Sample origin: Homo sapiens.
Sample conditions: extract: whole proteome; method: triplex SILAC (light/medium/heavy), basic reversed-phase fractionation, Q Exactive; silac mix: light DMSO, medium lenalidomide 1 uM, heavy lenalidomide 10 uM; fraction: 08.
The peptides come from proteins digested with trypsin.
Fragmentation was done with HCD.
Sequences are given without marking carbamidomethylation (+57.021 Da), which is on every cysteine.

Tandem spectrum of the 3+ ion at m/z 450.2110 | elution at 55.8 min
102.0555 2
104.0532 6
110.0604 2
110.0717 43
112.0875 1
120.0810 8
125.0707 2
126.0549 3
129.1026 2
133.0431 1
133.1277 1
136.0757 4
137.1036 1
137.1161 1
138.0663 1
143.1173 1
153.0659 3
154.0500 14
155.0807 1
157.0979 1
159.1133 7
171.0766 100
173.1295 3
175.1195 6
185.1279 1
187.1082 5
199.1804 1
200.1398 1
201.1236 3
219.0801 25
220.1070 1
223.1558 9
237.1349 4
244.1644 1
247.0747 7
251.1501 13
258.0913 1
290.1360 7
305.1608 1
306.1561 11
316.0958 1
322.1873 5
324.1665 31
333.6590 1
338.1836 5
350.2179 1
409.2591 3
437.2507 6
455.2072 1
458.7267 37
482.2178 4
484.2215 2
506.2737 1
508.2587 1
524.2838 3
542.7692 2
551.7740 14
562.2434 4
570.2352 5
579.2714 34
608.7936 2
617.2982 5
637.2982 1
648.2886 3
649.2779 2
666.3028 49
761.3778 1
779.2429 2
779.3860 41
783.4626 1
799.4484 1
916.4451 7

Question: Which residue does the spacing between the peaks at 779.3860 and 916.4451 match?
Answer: A difference of 137.0591 is observed; it matches histidine (H), residue mass 137.0589.

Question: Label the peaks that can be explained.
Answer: Imm-M (104.0532), Imm-H (110.0717), Imm-R-NH3 (112.0875), Imm-F (120.0810), Imm-C(cam) (133.0431), internal SV-CO (159.1133), internal LS-CO (173.1295), y1 (175.1195), internal SV (187.1082), internal LS (201.1236), a2 (219.0801), internal HL-CO (223.1558), internal VH (237.1349), b2 (247.0747), internal HL (251.1501), internal PC (258.0913), y4^2+ (290.1360), y2-NH3 (305.1608), internal SVH-H2O (306.1561), b3-H2O (316.0958), y2 (322.1873), internal SVH (324.1665), y5^2+ (333.6590), internal HLS (338.1836), internal VHL (350.2179), internal SVHL (437.2507), internal MSVH (455.2072), y7^2+ (458.7267), y3 (482.2178), y8^2+ (508.2587), y9-H2O^2+ (542.7692), y9^2+ (551.7740), y4-NH3 (562.2434), b5 (570.2352), y4 (579.2714), y10^2+ (617.2982), y5-H2O (648.2886), y5-NH3 (649.2779), y5 (666.3028), y6-H2O (761.3778), y6 (779.3860), y7 (916.4451)

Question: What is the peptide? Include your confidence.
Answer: N(deam)MSVHLSPCFR
Confidence: very high
Competing matches: -